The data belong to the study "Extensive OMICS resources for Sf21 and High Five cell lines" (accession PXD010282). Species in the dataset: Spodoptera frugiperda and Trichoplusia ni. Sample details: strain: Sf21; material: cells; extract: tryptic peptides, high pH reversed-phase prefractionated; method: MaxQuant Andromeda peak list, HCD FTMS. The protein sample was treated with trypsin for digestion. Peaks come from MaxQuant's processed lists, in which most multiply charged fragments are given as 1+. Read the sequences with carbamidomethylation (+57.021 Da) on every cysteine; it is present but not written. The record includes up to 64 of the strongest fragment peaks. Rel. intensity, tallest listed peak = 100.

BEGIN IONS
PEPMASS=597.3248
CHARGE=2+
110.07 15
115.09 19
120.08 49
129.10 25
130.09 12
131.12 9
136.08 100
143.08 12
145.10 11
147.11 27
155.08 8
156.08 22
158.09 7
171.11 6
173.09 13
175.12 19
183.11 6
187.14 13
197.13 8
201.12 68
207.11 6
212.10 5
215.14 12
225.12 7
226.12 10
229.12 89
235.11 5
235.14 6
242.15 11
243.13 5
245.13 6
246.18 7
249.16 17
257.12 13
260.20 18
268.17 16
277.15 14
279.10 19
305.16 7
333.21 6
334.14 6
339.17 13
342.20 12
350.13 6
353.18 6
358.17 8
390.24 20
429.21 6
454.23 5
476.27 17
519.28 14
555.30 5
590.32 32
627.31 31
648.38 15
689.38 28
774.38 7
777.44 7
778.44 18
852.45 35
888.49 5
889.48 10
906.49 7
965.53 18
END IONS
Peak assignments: y1+ at 147.11, y2+ at 246.18, y3+ at 333.21, y4+ at 390.24, y5+ at 519.28, y6+ at 590.32, y7+ at 689.38, y8+ at 852.45, y9+ at 965.53, b2+ at 229.12, b3+ at 342.20, y1-H2O+ at 129.10, y1-NH3+ at 130.09, a2+ at 201.12, internal VA at 171.11, internal IY-CO at 249.16, internal IY at 277.15, imm. Y at 136.08
Interpretation: VEIYVAEGSVK
ID confidence: 99%
Molecular formula: C54H88N12O18
Monoisotopic mass: 1192.6340 Da
Error: +0.9 ppm
Cleavages seen: 9 of 10
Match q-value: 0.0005
Measured neutral mass: 1192.635 Da
Residues the ladder does not order: V1-E2